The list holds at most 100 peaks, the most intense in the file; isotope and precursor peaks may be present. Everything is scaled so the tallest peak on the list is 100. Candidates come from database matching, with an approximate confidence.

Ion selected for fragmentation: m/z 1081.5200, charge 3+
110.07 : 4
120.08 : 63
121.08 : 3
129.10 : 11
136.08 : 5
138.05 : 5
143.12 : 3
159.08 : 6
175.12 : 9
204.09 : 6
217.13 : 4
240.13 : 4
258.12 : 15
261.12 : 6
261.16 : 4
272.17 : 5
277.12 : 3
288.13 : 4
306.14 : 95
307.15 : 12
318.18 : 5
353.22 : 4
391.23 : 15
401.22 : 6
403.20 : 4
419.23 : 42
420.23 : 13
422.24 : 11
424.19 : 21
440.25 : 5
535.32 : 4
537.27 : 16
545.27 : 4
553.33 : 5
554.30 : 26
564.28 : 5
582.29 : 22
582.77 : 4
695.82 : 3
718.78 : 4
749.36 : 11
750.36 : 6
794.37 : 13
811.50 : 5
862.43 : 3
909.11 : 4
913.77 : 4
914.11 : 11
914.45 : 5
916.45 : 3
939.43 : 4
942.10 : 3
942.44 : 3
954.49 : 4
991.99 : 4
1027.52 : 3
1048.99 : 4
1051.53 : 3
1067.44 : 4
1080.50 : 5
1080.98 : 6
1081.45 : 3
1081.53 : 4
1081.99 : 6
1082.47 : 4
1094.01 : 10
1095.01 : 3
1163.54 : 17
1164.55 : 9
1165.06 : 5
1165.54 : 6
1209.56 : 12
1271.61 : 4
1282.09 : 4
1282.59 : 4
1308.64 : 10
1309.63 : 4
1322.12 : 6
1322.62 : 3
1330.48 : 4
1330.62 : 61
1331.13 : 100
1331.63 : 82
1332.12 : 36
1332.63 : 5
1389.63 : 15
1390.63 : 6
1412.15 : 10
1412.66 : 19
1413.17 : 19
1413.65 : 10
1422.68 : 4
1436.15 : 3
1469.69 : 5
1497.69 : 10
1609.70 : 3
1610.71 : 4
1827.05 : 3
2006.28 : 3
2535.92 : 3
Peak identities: 175.12: y1 +R | 794.37: y8 | 1163.54: y13 | 1389.63: y15 +PE | 1609.70: y17 +GY | 1094.01: y22²⁺ | 1282.09: y26²⁺ | 1330.62: y27²⁺ +P | 1412.15: y28²⁺ +Y | 159.08: b2 +TG | 306.14: b3 +F | 419.23: b4 +L | 582.29: b5 +Y | 1322.12: y27-NH3²⁺ | 288.13: b3-H2O | 401.22: b4-H2O | 564.28: b5-H2O | 391.23: a4 | 554.30: a5 | 261.12: internal YP | 261.16: internal FL | 318.18: internal GFL | 403.20: internal PFSA | 545.27: internal PFSAAA | 110.07: immonium H | 120.08: immonium F | 136.08: immonium Y | 121.08: immonium F 13C | 307.15: b3 13C | 420.23: b4 13C | 1164.55: y13 13C | 1165.54: y13 13C2 | 1282.59: y26²⁺ 13C | 1322.62: y27-NH3²⁺ 13C | 1331.13: y27²⁺ 13C | 1331.63: y27²⁺ 13C2 | 1332.12: y27²⁺ 13C3 | 1390.63: y15 13C | 1412.66: y28²⁺ 13C | 1413.17: y28²⁺ 13C2 | 1610.71: y17 13C
Assignment: TGFLYPFSAAALQQHGYPEPGAGSPGSGYASR via the M+1 peak
Probability correct: 90%
Cleavages seen: 11 of 31; From protein: Collagen alpha-1(XXVI) chain (COL26A1, Q96A83); Taxon: Homo sapiens; Observed mass: 3241.538 Da (M+1 peak); Residues the ladder does not order: T1-G2, F7-A10, A11-H15, G16-Y17, P18-E19, P20-S24, P25-S31

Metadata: The sample originates from Homo sapiens. Fragmented by HCD.